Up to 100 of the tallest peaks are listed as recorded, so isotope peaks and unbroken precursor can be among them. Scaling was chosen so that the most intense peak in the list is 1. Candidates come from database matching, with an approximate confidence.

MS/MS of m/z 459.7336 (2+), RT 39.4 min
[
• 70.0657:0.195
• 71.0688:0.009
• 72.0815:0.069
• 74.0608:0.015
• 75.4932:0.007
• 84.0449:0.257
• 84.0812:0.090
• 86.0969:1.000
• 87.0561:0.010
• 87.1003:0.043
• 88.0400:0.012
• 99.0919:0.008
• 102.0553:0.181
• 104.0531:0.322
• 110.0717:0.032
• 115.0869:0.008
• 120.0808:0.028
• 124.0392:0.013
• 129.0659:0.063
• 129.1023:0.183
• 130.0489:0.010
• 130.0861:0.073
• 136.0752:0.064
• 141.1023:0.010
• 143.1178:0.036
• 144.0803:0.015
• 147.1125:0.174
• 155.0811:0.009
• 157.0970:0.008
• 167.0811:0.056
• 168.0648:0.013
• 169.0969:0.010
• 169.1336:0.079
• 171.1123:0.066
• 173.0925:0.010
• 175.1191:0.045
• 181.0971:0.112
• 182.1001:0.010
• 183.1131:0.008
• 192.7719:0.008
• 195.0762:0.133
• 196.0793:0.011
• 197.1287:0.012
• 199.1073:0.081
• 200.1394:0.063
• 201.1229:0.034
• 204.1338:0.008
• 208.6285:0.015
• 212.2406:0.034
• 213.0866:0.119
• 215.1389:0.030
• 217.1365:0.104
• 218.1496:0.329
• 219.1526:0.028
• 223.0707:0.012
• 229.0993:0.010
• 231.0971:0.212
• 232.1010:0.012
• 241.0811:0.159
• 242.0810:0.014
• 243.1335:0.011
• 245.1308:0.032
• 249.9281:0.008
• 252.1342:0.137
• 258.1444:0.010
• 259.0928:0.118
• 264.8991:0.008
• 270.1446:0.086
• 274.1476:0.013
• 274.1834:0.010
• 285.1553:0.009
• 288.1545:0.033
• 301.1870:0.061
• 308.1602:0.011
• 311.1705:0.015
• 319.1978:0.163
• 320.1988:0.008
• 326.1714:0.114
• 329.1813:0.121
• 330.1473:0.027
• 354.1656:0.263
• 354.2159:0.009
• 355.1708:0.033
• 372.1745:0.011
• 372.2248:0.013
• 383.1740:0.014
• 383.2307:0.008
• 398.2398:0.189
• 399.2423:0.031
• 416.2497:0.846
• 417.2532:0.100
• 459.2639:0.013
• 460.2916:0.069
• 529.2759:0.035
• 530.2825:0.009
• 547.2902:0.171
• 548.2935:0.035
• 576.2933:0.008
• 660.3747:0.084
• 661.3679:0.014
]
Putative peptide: EELMPTAK
ID confidence: 99%
Also possible: -
PTMs: none
Calculated mass: 917.4528 Da
Cleavages seen: 6 of 7
Observed mass: 917.453 Da
Order not fixed by the main ion series: none
Annotation: Imm-L/I = 86.10 | y4 = 416.25 | y2 = 218.15 | Imm-M = 104.05 | b3-H2O = 354.17 | Imm-E-H2O = 84.04 | a2 = 231.10 | Imm-P = 70.07 | y4-H2O = 398.24 | y1-H2O = 129.10 | a1 = 102.06 | y1 = 147.11 | y5 = 547.29 | y3 = 319.20 | b2-H2O = 241.08 | PTA-H2O internal = 252.13 | b2 = 259.09 | PT-H2O internal = 181.10 | LM-CO internal = 217.14 | y4 iso1 = 417.25 | Imm-K-NH3 = 84.08 | PTA internal = 270.14 | y6 = 660.37 | PT internal = 199.11 | y1-NH3 = 130.09 | PT-CO internal = 171.11 | y2-H2O = 200.14 | y3-H2O = 301.19 | Imm-L/I iso1 = 87.10 | y5-H2O = 529.28 | y5 iso1 = 548.29 | y2-NH3 = 201.12 | b3-H2O iso1 = 355.17 | LM internal = 245.13 | y4-H2O iso1 = 399.24 | EL-CO internal = 215.14 | y2 iso1 = 219.15 | MPT internal = 330.15 | Imm-T = 74.06 | y4++ = 208.63 | y6 iso1 = 661.37 | b2-H2O iso1 = 242.08 | y5++ = 274.15 | a2 iso1 = 232.10 | EL internal = 243.13 | b3 = 372.17 | PT-H2O internal iso1 = 182.10 | MP internal = 229.10 | TA internal = 173.09 | y5-H2O iso1 = 530.28 | TA-H2O internal = 155.08 | Imm-P iso1 = 71.07 | y3 iso1 = 320.20

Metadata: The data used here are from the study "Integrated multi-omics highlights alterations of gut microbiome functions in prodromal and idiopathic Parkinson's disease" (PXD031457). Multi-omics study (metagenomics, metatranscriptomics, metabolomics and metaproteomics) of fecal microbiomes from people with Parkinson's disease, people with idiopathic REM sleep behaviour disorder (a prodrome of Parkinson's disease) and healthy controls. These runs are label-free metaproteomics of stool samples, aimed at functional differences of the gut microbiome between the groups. Sample details: organism: human gut metagenome; material: feces. The proteins underwent trypsin digestion. MS used: Q Exactive HF.